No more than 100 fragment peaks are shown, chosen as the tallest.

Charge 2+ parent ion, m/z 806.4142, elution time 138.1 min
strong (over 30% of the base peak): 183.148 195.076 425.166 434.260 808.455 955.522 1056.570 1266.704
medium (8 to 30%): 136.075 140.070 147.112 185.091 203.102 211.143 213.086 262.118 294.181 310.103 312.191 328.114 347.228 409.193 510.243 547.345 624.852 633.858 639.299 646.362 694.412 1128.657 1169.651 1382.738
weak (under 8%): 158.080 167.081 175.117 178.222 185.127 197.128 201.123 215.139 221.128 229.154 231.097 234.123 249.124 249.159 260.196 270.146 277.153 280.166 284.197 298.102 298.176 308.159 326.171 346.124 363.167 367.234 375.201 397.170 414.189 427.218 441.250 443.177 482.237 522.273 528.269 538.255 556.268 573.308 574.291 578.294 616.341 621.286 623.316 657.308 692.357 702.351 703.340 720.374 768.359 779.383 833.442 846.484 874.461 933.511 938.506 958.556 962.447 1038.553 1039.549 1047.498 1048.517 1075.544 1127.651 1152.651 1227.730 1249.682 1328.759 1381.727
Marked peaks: 147.112 y1, 260.196 y2, 347.228 y3, 434.260 y4, 547.345 y5, 694.412 y6, 808.455 y7, 955.522 y8, 1056.570 y9, 1169.651 y10, 1266.704 y11, 633.858 y11++, 1381.727 y12, 231.097 b2, 346.124 b3, 443.177 b4, 657.308 b6, 1038.553 y9-H2O, 1039.549 y9-NH3, 1249.682 y11-NH3, 624.852 y11-H2O++, 213.086 b2-H2O, 328.114 b3-H2O, 425.166 b4-H2O, 538.255 b5-H2O, 639.299 b6-H2O, 203.102 a2, 183.148 PL-CO internal, 197.128 LT-H2O internal, 201.123 IS internal, 211.143 PL internal, 215.139 LT internal, 221.128 TF-CO internal, 234.123 FN-CO internal, 249.124 TF internal, 262.118 FN internal, 294.181 PLT-H2O internal, 312.191 PLT internal, 326.171 DPL internal, 363.167 TFN internal, 375.201 NFI internal, 427.218 TDPL internal, 522.273 FNFI internal, 720.374 PLTFNF internal, 1382.738 y12 isotope
Candidate peptides:
- ETDPLTFNFISSLK, 0.99
Modified residues: none
Theoretical neutral mass: 1610.8192 Da
Intensity explained: 69%
Protein match: Inactive phospholipase D5 (PLD5, Q8N7P1)
Position in protein: 387-400
Species: Homo sapiens
Neutral mass: 1610.814 Da

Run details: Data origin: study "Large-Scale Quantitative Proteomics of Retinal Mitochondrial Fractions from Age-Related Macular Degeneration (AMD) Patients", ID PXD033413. Sample species: Homo sapiens. The sample: material: retinal pigment epithelium, organelle-enriched fraction; clinical group: early AMD (Minnesota Grading System stage 2). The digesting enzyme was trypsin. Source instrument: Orbitrap Fusion Lumos.